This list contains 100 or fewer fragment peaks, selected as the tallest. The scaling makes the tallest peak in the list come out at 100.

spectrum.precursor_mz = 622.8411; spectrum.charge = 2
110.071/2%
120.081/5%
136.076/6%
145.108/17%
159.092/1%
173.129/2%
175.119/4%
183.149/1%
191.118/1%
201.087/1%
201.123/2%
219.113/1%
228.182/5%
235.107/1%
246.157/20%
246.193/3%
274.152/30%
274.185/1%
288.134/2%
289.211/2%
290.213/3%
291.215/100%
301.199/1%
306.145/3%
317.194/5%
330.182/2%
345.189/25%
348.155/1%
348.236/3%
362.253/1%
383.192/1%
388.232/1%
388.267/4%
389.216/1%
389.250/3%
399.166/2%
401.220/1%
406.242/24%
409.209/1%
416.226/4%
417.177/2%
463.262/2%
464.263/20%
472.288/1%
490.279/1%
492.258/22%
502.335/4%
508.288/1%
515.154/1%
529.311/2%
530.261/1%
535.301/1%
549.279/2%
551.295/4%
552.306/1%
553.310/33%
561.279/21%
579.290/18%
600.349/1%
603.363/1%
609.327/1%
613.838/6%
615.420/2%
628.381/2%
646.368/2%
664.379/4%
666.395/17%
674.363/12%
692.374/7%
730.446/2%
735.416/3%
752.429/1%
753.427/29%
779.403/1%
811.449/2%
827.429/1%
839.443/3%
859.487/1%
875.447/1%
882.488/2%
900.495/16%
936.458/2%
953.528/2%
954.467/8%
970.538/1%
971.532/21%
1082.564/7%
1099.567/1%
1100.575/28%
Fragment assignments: 120.081 is imm(F) | 145.108 is intact tag | 173.129 is internal-SL-CO | 191.118 is internal-AF-CO | 201.123 is internal-SL | 219.113 is internal-AF | 235.107 is internal-FS | 246.157 is a1 | 274.152 is b1 | 274.185 is y1-NH3 | 288.134 is internal-AFS-H2O | 291.215 is y1 | 306.145 is internal-AFS | 317.194 is a2 | 345.189 is b2 | 388.232 is y2-H2O | 389.216 is y2-NH3 | 406.242 is y2 | 464.263 is a3 | 492.258 is b3 | 535.301 is y3-H2O | 551.295 is a4 | 553.310 is y3 | 561.279 is b4-H2O | 579.290 is b4 | 613.838 is prec-H2O^2 | 664.379 is a5 | 666.395 is y4 | 674.363 is b5-H2O | 692.374 is b5 | 735.416 is y5-H2O | 753.427 is y5 | 811.449 is a6 | 839.443 is b6 | 882.488 is y6-H2O | 900.495 is y6 | 936.458 is b7-H2O | 953.528 is y7-H2O | 954.467 is b7 | 971.532 is y7
Peptide call: (itraq4)-EAFSLFDK(itraq4)
Estimated confidence: confident
Not ruled out: none in contention
Mods: an iTRAQ 4-plex tag on the N-terminus and an iTRAQ 4-plex tag on K8 | Elemental formula: C53[13C]6H89N11[15N]2O16 | Bond coverage: 7 of 7 | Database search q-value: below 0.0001 | Neutral mass: 1243.668 Da

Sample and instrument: Derived from Mus musculus. The protease used was trypsin. The data come from Q Exactive.